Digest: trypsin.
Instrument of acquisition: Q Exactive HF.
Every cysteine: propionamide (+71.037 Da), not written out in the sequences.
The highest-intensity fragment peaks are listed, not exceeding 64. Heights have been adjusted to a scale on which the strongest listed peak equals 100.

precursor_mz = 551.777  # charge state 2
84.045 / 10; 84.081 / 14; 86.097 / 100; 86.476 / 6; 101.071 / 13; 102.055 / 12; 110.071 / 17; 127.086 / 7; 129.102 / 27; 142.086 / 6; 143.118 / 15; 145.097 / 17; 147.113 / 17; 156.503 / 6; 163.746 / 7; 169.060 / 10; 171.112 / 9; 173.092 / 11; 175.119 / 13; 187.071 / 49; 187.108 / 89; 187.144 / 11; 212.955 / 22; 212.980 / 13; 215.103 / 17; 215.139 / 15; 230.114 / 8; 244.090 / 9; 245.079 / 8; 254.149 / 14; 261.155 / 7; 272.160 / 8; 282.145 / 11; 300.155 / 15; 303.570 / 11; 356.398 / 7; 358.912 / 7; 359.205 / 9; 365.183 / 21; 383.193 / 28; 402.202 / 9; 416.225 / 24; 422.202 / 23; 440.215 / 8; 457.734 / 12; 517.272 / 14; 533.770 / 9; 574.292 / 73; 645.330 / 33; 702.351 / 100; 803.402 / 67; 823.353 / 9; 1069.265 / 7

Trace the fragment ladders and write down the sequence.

Given a precursor m/z of 551.777 and a charge of 2+, the neutral mass equals 1101.539 Da.

Take water plus a proton (19.018) as the start and read the y series from the C-terminus:
y1 175.119: +156.101 = R
y3 359.205: +184.086 = a gap consistent with P + S
y4 416.225: +57.020 = G
y5 517.272: +101.047 = T
y6 574.292: +57.020 = G
y7 645.330: +71.038 = A
y8 702.351: +57.021 = G
y9 803.402: +101.051 = T
From the last y ion to the whole peptide (MH+): 299.14 = a gap consistent with L/I + W

b series read N-terminus first; origin at a proton (1.007):
b(n) 187.071: +186.064 = a gap consistent with W, or A + D, or E + G
b(n) 300.155: +113.084 = L/I

Combined: <gap 186.064>LTGAGTG<gap 184.086>R. These steps give only the mass of each gap. Each L may be isoleucine.

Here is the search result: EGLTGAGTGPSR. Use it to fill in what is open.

- EG: calculated 186.064, observed 186.064
- PS: calculated 184.085, observed 184.086
The peptide's calculated mass is 1101.541 Da.

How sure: 99%
Fragment matches: y8 (702.351), L/I immonium (86.097), y6 (574.292), y9 (803.402), b2 (187.071), y7 (645.330), b4-H2O (383.193), y4 (416.225), b3 (300.155), int(LT) (215.139), int(GL-CO) (143.118), y5 (517.272), y1 (175.119), a1 (102.055), b3-H2O (282.145), int(LT-CO) (187.144), b2-H2O (169.060), E-H2O immonium (84.045), y9++ (402.202), y3 (359.205), int(GL) (171.112), b5-H2O (440.215), int(TGA) (230.114), a3 (272.160)